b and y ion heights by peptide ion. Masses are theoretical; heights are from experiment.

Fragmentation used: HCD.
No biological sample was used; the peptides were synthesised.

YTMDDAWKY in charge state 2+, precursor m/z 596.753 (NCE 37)
182.0812 19 y_1
265.1183 29 b_2
310.1761 100 y_2
396.1588 1 b_3
496.2554 18 y_3
511.1857 2 b_4
567.2925 8 y_4
682.3195 9 y_5
797.3464 15 y_6
928.3869 9 y_7
1011.4241 2 b_8
1029.4346 9 y_8

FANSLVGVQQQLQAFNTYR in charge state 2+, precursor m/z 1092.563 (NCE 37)
175.1190 45 y_1
219.1128 55 b_2
333.1557 43 b_3
338.1823 23 y_2
420.1878 33 b_4
439.2299 24 y_3
533.2719 12 b_5
553.2729 40 y_4
632.3402 5 b_6
689.3617 4 b_7
700.3413 34 y_5
771.3784 55 y_6
899.4370 42 y_7
1012.5211 36 y_8
1140.5796 29 y_9
1268.6382 36 y_10
1396.6968 62 y_11
1495.7653 16 y_12
1552.7866 100 y_13
1651.8551 34 y_14
1764.9391 5 y_15

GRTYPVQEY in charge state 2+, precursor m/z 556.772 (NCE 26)
182.0812 52 y_1
214.1299 2 b_2
288.1505 27 b_5^2
311.1237 16 y_2
315.1775 2 b_3
337.6847 11 b_6^2
401.7140 32 b_7^2
439.1823 12 y_3
466.2352 33 b_8^2
478.2408 39 b_4
575.2936 4 b_5
635.3035 13 y_5
674.3621 92 b_6
802.4206 100 b_7
931.4632 44 b_8

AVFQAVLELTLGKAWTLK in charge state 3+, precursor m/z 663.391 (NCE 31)
147.1128 12 y_1
171.1128 34 b_2
260.1969 8 y_2
318.1812 6 b_3
361.2445 7 y_3
402.2423 1 y_7^2
446.2398 10 b_4
458.7844 4 y_8^2
509.3082 3 y_9^2
517.2769 3 b_5
547.3239 7 y_4
565.8502 12 y_10^2
618.3610 10 y_5
630.3715 16 y_11^2
686.9136 37 y_12^2
736.4478 36 y_13^2
746.4559 7 y_6
771.9663 100 y_14^2
803.4774 37 y_7
835.9956 34 y_15^2
909.5298 57 y_16^2
916.5615 18 y_8
1017.6091 30 y_9
1130.6932 17 y_10
1259.7358 16 y_11
1372.8198 13 y_12
1471.8883 3 y_13
1542.9254 4 y_14

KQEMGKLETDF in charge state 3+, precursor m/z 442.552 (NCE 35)
166.0863 100 y_1
257.1608 6 b_2
281.1132 6 y_2
386.2034 10 b_3
408.2258 3 b_7^2
472.7471 3 b_8^2
517.2439 3 b_4
523.2710 2 b_9^2
574.2654 5 b_5
580.7844 5 b_10^2
702.3604 4 b_6
815.4444 1 b_7

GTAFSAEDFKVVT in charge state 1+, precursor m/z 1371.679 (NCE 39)
159.0764 100 b_2
219.1339 8 y_2
230.1135 58 b_3
377.1819 37 b_4
446.2973 13 y_4
464.2140 21 b_5
535.2511 13 b_6
664.2937 8 b_7
779.3206 13 b_8
1153.5524 16 b_11

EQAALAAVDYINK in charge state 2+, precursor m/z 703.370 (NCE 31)
147.1128 19 y_1
258.1085 39 b_2
261.1557 37 y_2
329.1456 31 b_3
374.2398 16 y_3
400.1827 22 b_4
513.2667 9 b_5
537.3031 30 y_4
652.3301 33 y_5
751.3985 37 y_6
822.4356 72 y_7
893.4727 100 y_8
1006.5568 54 y_9
1077.5939 28 y_10
1148.6310 43 y_11

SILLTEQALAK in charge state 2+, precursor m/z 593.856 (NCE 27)
147.1128 5 y_1
201.1234 77 b_2
218.1499 9 y_2
314.2074 60 b_3
331.2340 5 y_3
380.7136 2 y_7^2
402.2711 6 y_4
427.2915 7 b_4
437.2556 3 y_8^2
493.7977 10 y_9^2
528.3392 2 b_5
530.3297 8 y_5
659.3723 21 y_6
760.4199 100 y_7
856.4775 3 b_8
873.5040 67 y_8
969.5615 2 b_9
986.5881 64 y_9